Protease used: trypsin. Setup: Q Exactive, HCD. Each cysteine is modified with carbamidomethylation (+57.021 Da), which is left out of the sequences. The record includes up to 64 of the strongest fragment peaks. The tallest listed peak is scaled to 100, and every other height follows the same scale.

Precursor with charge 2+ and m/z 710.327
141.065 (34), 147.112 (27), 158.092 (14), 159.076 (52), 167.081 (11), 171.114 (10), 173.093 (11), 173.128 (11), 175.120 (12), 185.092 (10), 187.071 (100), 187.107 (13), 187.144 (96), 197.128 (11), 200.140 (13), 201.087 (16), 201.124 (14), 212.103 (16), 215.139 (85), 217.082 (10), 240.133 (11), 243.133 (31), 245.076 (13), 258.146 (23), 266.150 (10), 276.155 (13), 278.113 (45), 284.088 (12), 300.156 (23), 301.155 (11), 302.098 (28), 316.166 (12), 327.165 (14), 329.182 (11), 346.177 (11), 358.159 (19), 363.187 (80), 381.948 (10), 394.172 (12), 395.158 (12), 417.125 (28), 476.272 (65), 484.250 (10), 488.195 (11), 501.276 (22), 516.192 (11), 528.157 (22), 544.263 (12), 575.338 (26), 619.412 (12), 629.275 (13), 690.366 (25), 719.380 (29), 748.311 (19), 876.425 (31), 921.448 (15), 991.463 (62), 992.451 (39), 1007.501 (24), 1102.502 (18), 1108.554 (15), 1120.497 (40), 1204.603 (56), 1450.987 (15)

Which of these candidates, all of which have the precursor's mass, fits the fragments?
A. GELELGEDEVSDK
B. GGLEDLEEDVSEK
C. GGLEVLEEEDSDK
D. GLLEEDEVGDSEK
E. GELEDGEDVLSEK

E, GELEDGEDVLSEK.

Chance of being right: 0.99
Peak labels: 147.112 is y1; 276.155 is y2; 363.187 is y3; 476.272 is y4; 575.338 is y5; 690.366 is y6; 876.425 is y8; 991.463 is y9; 1120.497 is y10; 187.071 is b2; 300.156 is b3; 258.146 is y2-H2O; 159.076 is a2; 284.088 is int. EDG-H2O; 302.098 is int. EDG; 358.159 is int. LED; 417.125 is int. DGED